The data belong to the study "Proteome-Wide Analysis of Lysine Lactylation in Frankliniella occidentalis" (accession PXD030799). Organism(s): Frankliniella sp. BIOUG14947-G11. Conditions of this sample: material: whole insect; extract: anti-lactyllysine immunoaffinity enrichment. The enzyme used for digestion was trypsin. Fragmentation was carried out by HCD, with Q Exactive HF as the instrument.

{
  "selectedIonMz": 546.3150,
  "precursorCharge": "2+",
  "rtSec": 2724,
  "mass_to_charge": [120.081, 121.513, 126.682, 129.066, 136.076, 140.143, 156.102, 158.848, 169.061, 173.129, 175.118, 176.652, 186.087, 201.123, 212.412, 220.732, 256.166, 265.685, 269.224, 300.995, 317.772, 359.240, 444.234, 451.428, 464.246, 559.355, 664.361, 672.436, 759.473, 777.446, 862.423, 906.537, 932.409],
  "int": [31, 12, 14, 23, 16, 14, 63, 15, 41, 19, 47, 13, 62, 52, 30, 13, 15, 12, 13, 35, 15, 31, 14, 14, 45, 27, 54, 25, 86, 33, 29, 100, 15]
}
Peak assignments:
m/z 175.118: y1 +R
m/z 359.240: y3 +AL
m/z 559.355: y4 +K(lac)
m/z 672.436: y5 +I
m/z 759.473: y6 +S
m/z 906.537: y7 +F
m/z 186.087: b2 +GQ
m/z 169.061: b2-NH3
m/z 173.129: internal SI-CO
m/z 201.123: internal SI
m/z 120.081: Imm-F
Top candidate: GQFSIK(lac)ALR
Assignment confidence: 0.90
Other candidates: nothing close
Modifications: lactylation on K6
Elemental formula: C49H82N14O14
Calculated monoisotopic mass: 1090.6135 Da
Precursor error: +1.8 ppm
Explained intensity: 51%
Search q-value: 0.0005
Observed mass: 1090.615 Da